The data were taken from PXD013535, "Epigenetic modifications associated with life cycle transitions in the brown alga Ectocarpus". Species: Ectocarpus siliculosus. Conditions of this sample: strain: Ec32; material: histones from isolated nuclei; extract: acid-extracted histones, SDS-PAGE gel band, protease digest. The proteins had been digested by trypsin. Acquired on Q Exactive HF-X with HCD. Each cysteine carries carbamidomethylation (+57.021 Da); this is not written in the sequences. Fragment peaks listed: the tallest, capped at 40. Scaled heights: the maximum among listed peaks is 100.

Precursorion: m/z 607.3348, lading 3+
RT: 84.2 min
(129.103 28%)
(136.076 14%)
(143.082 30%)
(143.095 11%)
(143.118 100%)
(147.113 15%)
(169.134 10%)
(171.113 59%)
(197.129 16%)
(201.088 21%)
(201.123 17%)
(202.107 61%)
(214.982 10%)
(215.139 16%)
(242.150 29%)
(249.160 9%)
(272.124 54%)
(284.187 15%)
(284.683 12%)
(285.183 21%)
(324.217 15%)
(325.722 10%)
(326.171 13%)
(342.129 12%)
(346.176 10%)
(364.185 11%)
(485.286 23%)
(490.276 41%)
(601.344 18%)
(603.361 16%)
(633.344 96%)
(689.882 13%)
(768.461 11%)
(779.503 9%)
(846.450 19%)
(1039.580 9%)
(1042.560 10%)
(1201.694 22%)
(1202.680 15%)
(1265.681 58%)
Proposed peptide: GLAAEIPEDLYM(+15.99)LIKK
Confidence: 90%
Could also be: none close
Modified residues: oxidation on M12 | Molecular formula: C83H138N18O25S | Calculated monoisotopic mass: 1818.9801 Da | Matched intensity: 57% | Observed mass: 1818.983 Da | Peptide ends: one end was not made by the enzyme | Residues whose order the peaks leave open: G1-L2, A4-E5, P7-E8, D9-K15
Fragment matches: y1 = 147.113, y8 = 1039.580, y10 = 1265.681, y10++ = 633.344, y11++ = 689.882, b2 = 171.113, b3 = 242.150, y1-H2O = 129.103, y10-CH4SO++ = 601.344, a2 = 143.118, internal-AA = 143.082, internal-AE = 201.088, internal-AAE = 272.124, internal-PED = 342.129, Imm-Y = 136.076